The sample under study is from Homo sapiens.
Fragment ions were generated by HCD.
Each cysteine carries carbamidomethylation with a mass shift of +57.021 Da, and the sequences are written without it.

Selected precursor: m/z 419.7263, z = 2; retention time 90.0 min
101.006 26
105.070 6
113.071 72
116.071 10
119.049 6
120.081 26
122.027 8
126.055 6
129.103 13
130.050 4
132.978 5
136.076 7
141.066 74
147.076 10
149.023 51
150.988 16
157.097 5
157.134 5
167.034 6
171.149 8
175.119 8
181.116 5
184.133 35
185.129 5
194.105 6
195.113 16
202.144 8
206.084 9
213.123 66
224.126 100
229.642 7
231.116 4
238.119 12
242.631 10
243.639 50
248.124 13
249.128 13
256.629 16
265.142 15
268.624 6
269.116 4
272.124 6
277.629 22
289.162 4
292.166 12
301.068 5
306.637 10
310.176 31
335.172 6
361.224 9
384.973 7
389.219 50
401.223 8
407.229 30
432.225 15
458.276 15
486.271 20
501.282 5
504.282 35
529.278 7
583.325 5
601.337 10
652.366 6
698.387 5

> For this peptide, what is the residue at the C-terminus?
Proline (P).

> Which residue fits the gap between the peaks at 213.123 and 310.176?
Peak-to-peak difference 97.053; matches proline (P), residue mass 97.053.

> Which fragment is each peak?
141.07	b1
113.07	a1
213.12	y2
389.22	y4-H2O
504.28	y5
310.18	y3
407.23	y4
486.27	int(PPPPP)
195.11	y2-H2O
432.23	b4
292.17	y3-H2O
238.12	b2
601.34	y6
116.07	y1
529.28	b5
335.17	b3
698.39	y7
501.28	a5
583.33	int(PPPPPP)

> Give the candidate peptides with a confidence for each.
[Carbamyl]-PPPPPPPP
Confidence: 0.99

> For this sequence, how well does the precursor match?
From the calculated m/z, 419.7265, an error of -0.5 ppm follows.

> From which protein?
Bromodomain-containing protein 4 (BRD4, O60885), residues 776 to 783; the same sequence is also encoded elsewhere (other genes: 154).